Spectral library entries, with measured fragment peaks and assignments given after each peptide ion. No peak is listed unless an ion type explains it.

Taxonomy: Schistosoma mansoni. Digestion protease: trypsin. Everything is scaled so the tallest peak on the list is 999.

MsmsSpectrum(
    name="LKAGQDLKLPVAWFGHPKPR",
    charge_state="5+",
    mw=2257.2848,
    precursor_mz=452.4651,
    ions=[(159.0917, 360, "imm(W)"), (167.0928, 51, "internal-GH-CO"), (169.1339, 133, "internal-PV-CO"), (175.1189, 115, "y1"), (195.0880, 96, "internal-GH"), (197.1286, 58, "internal-PV"), (242.1861, 115, "b2"), (258.1237, 95, "internal-AW"), (272.1714, 103, "y2"), (342.1561, 123, "internal-FGH"), (419.7386, 38, "y7(2+)"), (480.2939, 39, "b5-H2O"), (497.3196, 999, "y4"), (548.2942, 85, "y9(2+)"), (613.3282, 81, "b6"), (634.3837, 42, "y5"), (691.3986, 256, "y6"), (708.4040, 48, "b7-H2O"), (726.4142, 152, "b7"), (838.4705, 221, "y7"), (854.5099, 55, "b8"), (967.5870, 69, "b9"), (1024.5449, 59, "y8")]
)
P(correct): 99%

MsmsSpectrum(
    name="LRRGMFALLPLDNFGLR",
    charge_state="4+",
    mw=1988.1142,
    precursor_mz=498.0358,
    ions=[(158.0923, 108, "y1-NH3"), (175.1189, 635, "y1"), (288.2021, 175, "y2"), (326.1712, 239, "internal-PLD"), (345.2250, 835, "y3"), (492.2918, 491, "y4"), (589.3083, 213, "y5-NH3"), (606.3370, 866, "y5"), (704.3356, 594, "y6-NH3"), (721.3633, 999, "y6"), (832.4561, 142, "b7"), (834.4472, 242, "y7")]
)
P(correct): 99%

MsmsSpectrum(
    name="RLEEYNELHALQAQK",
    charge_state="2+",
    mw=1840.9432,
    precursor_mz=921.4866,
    ions=[(129.1012, 112, "y1-H2O"), (147.1124, 70, "y1"), (346.2092, 225, "y3"), (457.2405, 111, "y4-NH3"), (474.2677, 115, "y4"), (587.3533, 209, "y5"), (628.3088, 198, "b10(2+)"), (658.3906, 116, "y6"), (795.4472, 72, "y7"), (934.4288, 799, "b7"), (1019.5209, 172, "a8"), (1047.5117, 999, "b8"), (1184.5654, 594, "b9"), (1227.6110, 141, "a10"), (1255.6074, 219, "b10"), (1340.6980, 152, "a11"), (1368.6875, 308, "b11"), (1496.7341, 247, "b12")]
)
P(correct): 90%